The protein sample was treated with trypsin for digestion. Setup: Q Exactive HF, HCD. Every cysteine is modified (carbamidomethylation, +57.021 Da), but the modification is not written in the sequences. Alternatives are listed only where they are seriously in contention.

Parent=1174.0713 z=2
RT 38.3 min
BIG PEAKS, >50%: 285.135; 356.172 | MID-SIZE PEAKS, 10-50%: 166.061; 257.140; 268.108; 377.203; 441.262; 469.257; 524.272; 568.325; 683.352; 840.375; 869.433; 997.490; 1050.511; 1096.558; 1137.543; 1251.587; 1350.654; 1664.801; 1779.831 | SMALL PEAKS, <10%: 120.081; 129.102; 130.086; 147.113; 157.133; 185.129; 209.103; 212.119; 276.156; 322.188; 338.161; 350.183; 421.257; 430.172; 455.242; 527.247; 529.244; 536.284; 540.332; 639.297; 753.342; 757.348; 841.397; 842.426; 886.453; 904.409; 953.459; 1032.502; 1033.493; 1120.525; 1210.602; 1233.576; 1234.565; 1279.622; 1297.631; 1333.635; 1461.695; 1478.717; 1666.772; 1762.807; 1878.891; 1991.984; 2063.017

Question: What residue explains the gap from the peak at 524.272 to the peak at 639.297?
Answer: Gap of 115.025 observed, consistent with residue mass 115.027 for aspartate (D).

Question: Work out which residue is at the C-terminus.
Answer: K (lysine).

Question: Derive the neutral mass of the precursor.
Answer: The calculation (m/z − 1.00728) × 2 returns 2346.128 Da.

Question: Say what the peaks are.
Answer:
y1	147.113
y2	276.156
y3	377.203
y4	524.272
y5	639.297
y6	753.342
y7	840.375
y8	953.459
y9	1050.511
y10	1137.543
y11	1251.587
y12	1350.654
y13	1478.717
y14	1664.801
y15	1779.831
y16	1878.891
y17	1991.984
y18	2063.017
b2	285.135
b3	356.172
b4	469.257
b5	568.325
b6	683.352
b7	869.433
b8	997.490
b9	1096.558
b10	1210.602
b11	1297.631
y1-H2O	129.102
y1-NH3	130.086
y9-H2O	1032.502
y9-NH3	1033.493
y10-NH3	1120.525
y11-H2O	1233.576
y11-NH3	1234.565
y12-NH3	1333.635
y13-NH3	1461.695
y15-NH3	1762.807
b3-H2O	338.161
b11-H2O	1279.622
a2	257.140
a4	441.262
a5	540.332
int AI-CO	157.133
int AI	185.129
int HA	209.103
int HAI	322.188
int HAIV	421.257
int DWQ	430.172
int PLSND	527.247
int VDWQ	529.244
F immonium	120.081

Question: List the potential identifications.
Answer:
  FHAIVDWQVNSPLSNDFTEK 99%